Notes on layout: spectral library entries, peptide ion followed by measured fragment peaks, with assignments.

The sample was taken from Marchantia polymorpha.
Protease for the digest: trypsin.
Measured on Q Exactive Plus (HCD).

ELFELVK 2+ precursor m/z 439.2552
101.648 3
102.055 10 a(1)
103.054 3
104.053 5
110.096 3
116.018 3
120.072 4
120.081 100 imm. F
120.087 2
127.087 5
129.066 6
129.102 15 y(1)-H2O
130.086 21 y(1)-NH3
132.860 3
133.084 2
136.075 4
141.065 5
141.285 3
142.086 3
143.107 5
143.118 54
147.113 47 y(1)
155.081 4
171.112 13
175.118 13
183.149 4
185.055 8
185.165 7 internal LV-CO
187.107 40
197.128 55
203.066 5
210.640 4
211.090 3
211.243 3
213.158 3 internal LV
215.102 9
215.139 41 a(2)
225.123 13 b(2)-H2O
228.170 5 y(2)-H2O
231.060 12
233.164 7 internal LF-CO
243.133 11 b(2)
246.180 28 y(2)
249.123 8 internal FE-CO
251.551 3
257.161 3
260.196 8
261.159 3 internal LF
274.188 4
277.118 41 internal FE
290.116 3
298.140 3
309.186 5 y(5)-H2O++
318.191 18 y(5)++
340.186 8
342.201 3 internal ELV
344.196 5
348.241 4
359.265 30 y(3)
360.836 4
361.216 4
372.191 12 b(3)-H2O
387.270 17
390.202 18 b(3)
398.530 3
398.701 3
398.857 3
407.536 4
407.704 5
411.529 3
417.538 13
417.873 9
425.726 6
430.699 9
460.307 3
461.276 3
464.281 5
470.298 14 y(4)-H2O
473.232 3
483.239 6
488.305 28 y(4)
501.231 6 b(4)-H2O
525.747 5
531.350 5
531.747 8
534.340 33
540.753 18
593.325 5
635.375 59 y(5)
647.424 13
662.386 17
706.408 10
717.347 9
777.455 6
778.445 4
781.342 6
792.989 3
How sure: fairly confident

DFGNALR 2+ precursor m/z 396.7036
101.071 2
102.055 3
105.066 2
112.087 1 imm. R-NH3
115.086 1
120.081 36 imm. F
127.050 7
129.102 5
130.065 7
130.086 3
136.076 4
145.060 4
147.113 6
155.081 2
157.134 1
158.092 4 y(1)-NH3
172.074 4
173.055 5
173.092 6
173.128 2
175.086 12
175.119 20 y(1)
177.102 4 internal FG-CO
190.086 5
197.129 1
201.086 3
205.097 2 internal FG
207.113 1
215.081 1
217.097 8
218.081 2
235.107 100 a(2)
243.108 7 internal GNA
244.165 1
245.092 2 b(2)-H2O
260.197 2
263.102 8 b(2)
271.175 3 y(2)-NH3
274.118 2
288.202 11 y(2)
302.114 1 b(3)-H2O
311.171 2
314.595 1
320.122 1 b(3)
331.140 7
333.191 1
340.805 1
341.118 1
342.212 2 y(3)-NH3
344.182 2
356.191 2 internal GNAL
359.239 7 y(3)
360.198 2
379.184 2
379.677 2
388.190 3 p-NH3++
399.235 2
417.245 11
431.236 2
434.237 2
442.674 1
444.257 2
456.254 3 y(4)-NH3
473.282 11 y(4)
474.277 2
502.270 2
513.276 6 y(5)-NH3
530.303 93 y(5)
557.337 1
564.311 3
593.288 2
618.354 1
621.334 10
677.369 1 y(6)
687.358 4
688.344 2
722.333 1
How sure: confident

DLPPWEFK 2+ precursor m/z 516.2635
102.055 1 imm. E
120.080 4 imm. F
125.071 1
126.055 3
129.102 9 y(1)-H2O
130.086 5 y(1)-NH3
133.043 1
138.091 1
141.102 4
147.112 7 y(1)
156.102 4
159.091 3 imm. W
167.117 1 internal PP-CO
175.118 1
183.112 6
184.096 2
195.113 2 internal PP
201.103 2
201.123 100 a(2)
229.117 11 b(2)
256.144 2 internal PW-CO
276.170 2 y(2)-H2O
284.139 6 internal PW
294.180 16 y(2)
316.128 2 internal WE
326.170 1 b(3)
353.680 20 y(5)++
381.191 3 internal PPW
402.206 85 y(6)++
405.211 4 b(4)-H2O
413.180 11 internal PWE
423.223 5 b(4)
482.236 3
510.233 23 internal PPWE
532.251 1
560.244 4 internal PWEF
609.302 9 b(5)
629.305 5
657.301 8 internal PPWEF
675.309 9
688.344 2 y(5)-H2O
706.353 52 y(5)
785.393 6 y(6)-H2O
803.405 64 y(6)
806.400 1
990.859 1
How sure: confident

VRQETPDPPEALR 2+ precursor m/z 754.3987
104.053 3
110.072 2
125.555 1
129.102 9
130.086 3
136.076 3
140.195 1
140.971 2
141.102 3
141.259 2
147.113 6
169.097 2
170.885 2
175.119 8 y(1)
201.124 2
204.134 1
210.624 2
239.150 2 b(2)-NH3
258.108 2 internal QE
276.169 2
278.152 5
290.145 3
333.186 1 y(6)-NH3++
359.239 3 y(3)
361.754 1
392.182 2
420.675 2
432.105 1
462.226 2
476.264 2
513.276 2 b(4)
559.248 4
588.720 1
605.246 1
606.246 2
654.783 2
674.268 2
681.573 2
682.068 2
682.387 100 y(6)
682.507 2
683.735 2
710.344 2
718.859 5
720.825 5
721.829 24
723.361 2
732.377 2
739.384 2
744.817 2
745.327 2
782.383 2
826.404 93 b(7)
826.551 2
830.391 3
866.010 2
951.431 2
1065.367 2
1164.481 2
1229.499 3
1252.615 2 y(11)
1339.635 2
How sure: fairly confident

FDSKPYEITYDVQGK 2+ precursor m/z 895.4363
100.883 7
101.071 8 imm. Q
101.108 7 imm. K
110.570 5
118.418 6
120.080 8 imm. F
129.102 100 y(1)-H2O
130.085 8 y(1)-NH3
136.075 13 imm. Y
136.771 6
140.953 7
141.407 8
147.112 17 y(1)
151.049 6
170.541 7
175.118 9
198.123 12 internal SK-H2O
204.134 23 y(2)
210.969 7
216.134 63 internal SK
228.135 7 internal VQ
233.128 6
263.102 14 b(2)
266.394 7
297.158 7
315.167 8 y(3)-NH3
332.192 14 y(3)
333.187 15
348.706 6
350.135 14 b(3)
362.135 10 internal TYD-H2O
380.142 6 internal TYD
390.165 8 internal PYE
431.264 13 y(4)
460.218 10 b(4)-H2O
473.662 6
503.242 9
546.282 11 y(5)
604.290 8
656.820 17 y(11)++
683.340 8
709.350 7 y(6)
720.868 7 y(12)++
764.382 21 y(13)++
764.893 10
810.392 18 y(7)
923.482 7 y(8)
1033.442 12
1215.589 7 y(10)
1306.580 8
1310.539 11
1312.637 96 y(11)
1359.588 8 b(11)
1656.584 7
1763.202 7
1817.729 8
How sure: confident

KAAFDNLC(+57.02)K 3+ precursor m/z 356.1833
101.108 6 a(1)
102.055 16
103.055 3
107.049 5
116.017 2
119.049 2
120.068 2
120.081 100 imm. F
123.044 2
128.082 2
129.102 51 y(1)-H2O
130.050 3
130.086 16 y(1)-NH3
131.118 2
133.043 6 imm. C(cam)
134.060 2
136.076 18
141.102 3
143.082 2 internal AA
147.113 20 y(1)
152.070 5
155.118 18
157.097 2
157.133 2
161.092 4
166.085 2
175.072 2
175.119 12
182.128 5 b(2)-H2O
183.113 9 b(2)-NH3
187.115 2
191.118 4
195.629 2
197.164 2
198.123 2
199.108 5
200.139 11 b(2)
201.123 2
210.619 2 y(3)++
211.107 4
216.133 2
226.120 3
228.134 6 internal NL
230.077 3 internal DN
231.149 4
234.145 14
242.186 3
247.107 2
249.183 8
250.612 6
253.165 9 b(3)-H2O
254.149 8 b(3)-NH3
262.118 2
262.142 2
263.103 4 internal FD
263.139 2
271.176 27 b(3)
274.121 4 internal LC(+57.02)
274.187 6
280.128 8
286.010 6
288.202 2
289.134 5 y(2)-H2O
290.117 5 y(2)-NH3
298.139 5
307.143 31 y(2)
312.176 2
325.150 5 y(5)++
325.662 7
337.679 2
339.202 3
343.161 5 internal DNL
346.672 3
349.169 7
375.237 2
376.239 3
388.162 2 internal NLC(+57.02)
390.248 3 a(4)
400.255 2
401.216 3 b(4)-NH3
403.229 3
418.245 17 b(4)
420.226 8 y(3)
428.248 5
430.209 4
442.277 5
448.303 3
510.219 2
513.292 2
515.258 3 b(5)-H2O
517.244 14 y(4)-NH3
533.269 9 b(5)
612.274 2
614.260 6
629.302 3 b(6)-H2O
630.289 4 b(6)-NH3
632.272 13 y(5)-NH3
647.312 3 b(6)
684.073 2
1069.098 2
How sure: confident